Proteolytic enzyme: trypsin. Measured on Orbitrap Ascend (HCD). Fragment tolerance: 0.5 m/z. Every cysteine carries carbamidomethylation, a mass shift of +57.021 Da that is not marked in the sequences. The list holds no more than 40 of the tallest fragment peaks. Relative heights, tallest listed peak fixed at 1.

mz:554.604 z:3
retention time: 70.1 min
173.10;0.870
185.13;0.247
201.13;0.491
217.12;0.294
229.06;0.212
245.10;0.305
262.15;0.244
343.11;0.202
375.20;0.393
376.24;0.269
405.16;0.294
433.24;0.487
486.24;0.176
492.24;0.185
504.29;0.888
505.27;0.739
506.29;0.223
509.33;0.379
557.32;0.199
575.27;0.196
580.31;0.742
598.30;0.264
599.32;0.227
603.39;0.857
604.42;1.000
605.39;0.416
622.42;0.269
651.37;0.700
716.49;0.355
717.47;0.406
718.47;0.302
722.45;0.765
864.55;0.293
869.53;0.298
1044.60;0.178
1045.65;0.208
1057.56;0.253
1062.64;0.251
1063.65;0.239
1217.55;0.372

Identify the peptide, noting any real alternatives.
TVPFCSTFAAFFTR[+10.0083]
How sure: 0.99

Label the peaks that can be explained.
173.10 [a2], 722.45 [y6], 580.31 [y4], 651.37 [y5], 201.13 [b2], 433.24 [y3], 1217.55 [y10], 869.53 [y7], 217.12 [y3^2], 1057.56 [y9], 185.13 [y1], 486.24 [y8^2]